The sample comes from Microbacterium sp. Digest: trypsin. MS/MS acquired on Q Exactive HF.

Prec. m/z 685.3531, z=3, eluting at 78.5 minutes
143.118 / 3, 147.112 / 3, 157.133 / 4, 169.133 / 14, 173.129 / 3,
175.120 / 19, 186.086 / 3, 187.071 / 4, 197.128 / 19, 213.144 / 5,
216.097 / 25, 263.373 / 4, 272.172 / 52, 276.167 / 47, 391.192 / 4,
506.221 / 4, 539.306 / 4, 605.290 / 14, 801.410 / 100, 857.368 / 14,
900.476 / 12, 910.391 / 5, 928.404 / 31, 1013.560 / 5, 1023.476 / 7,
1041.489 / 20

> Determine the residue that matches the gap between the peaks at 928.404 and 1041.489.
Taking the difference yields 113.085, in agreement with leucine or isoleucine (L/I), residue mass 113.084.

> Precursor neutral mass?
The calculation (m/z − 1.00728) × 3 returns 2053.037 Da.

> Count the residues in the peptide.
21 residues in total.

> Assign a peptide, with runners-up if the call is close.
  SPSAAAGEGEALLVPVVDDTR | firm, 99%

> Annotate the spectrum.
175.120 (y1), 276.167 (y2), 391.192 (y3), 506.221 (y4), 605.290 (y5), 801.410 (y7), 900.476 (y8), 1013.560 (y9), 857.368 (b10), 928.404 (b11), 1041.489 (b12), 910.391 (b11-H2O), 1023.476 (b12-H2O), 169.133 (int VP-CO), 187.071 (int GE), 197.128 (int VP)

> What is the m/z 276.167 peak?
For m/z 276.167, the assignment is y2: the last 2 residues (TR), charge 1+.

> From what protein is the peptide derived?
FHA domain-containing protein (MLI01_16230, A0A4Y4B4R6, Microbacterium maritypicum), residues 378 to 398.

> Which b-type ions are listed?
b10, b11 and b12.